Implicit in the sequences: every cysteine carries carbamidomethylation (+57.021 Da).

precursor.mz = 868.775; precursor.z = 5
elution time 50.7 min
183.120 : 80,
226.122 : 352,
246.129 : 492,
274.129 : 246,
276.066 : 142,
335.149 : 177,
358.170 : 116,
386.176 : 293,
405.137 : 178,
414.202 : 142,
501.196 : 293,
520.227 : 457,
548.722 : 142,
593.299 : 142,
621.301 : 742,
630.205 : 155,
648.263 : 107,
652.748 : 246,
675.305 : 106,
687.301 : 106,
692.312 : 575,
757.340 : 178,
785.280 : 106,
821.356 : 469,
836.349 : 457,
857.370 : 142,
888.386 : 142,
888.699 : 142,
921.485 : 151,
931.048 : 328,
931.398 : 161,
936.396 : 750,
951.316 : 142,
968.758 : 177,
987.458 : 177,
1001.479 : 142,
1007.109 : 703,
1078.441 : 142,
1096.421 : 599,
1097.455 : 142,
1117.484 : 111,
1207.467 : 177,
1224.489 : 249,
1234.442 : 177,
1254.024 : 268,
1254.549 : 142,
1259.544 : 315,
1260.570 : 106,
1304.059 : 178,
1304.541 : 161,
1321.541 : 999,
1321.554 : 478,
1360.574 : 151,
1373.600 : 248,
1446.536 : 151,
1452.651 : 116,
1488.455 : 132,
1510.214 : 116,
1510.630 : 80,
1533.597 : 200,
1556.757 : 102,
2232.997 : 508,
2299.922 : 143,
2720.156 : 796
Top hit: CLPGHWGLSHDLLGCRPCDCDVGGALDPQCDEATGQCR
Chance of being right: 90%
Modifications: only the fixed ones
Intensity explained: 53%
Neutral mass: 4338.839 Da
Labelled peaks: 246.129 is a2, 274.129 is b5-H2O++, 276.066 is int(CD), 335.149 is y2, 358.170 is int(ATGQ), 520.227 is y4, 548.722 is y9++, 652.748 is y11-NH3++, 692.312 is y6, 821.356 is y7, 836.349 is b21+++, 888.386 is b23+++, 936.396 is y8, 968.758 is b26+++, 1007.109 is b27+++, 1096.421 is y9, 1207.467 is y10-NH3, 1224.489 is y10, 1254.024 is b21++, 1260.570 is b11, 1321.541 is y11, 1360.574 is b24++, 1452.651 is b26++, 2720.156 is b24

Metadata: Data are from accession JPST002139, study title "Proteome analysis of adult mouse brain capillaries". Source organism: Mus musculus. Conditions of this sample: time: adult. The peptides result from digestion with trypsin. Run on TripleTOF 5600.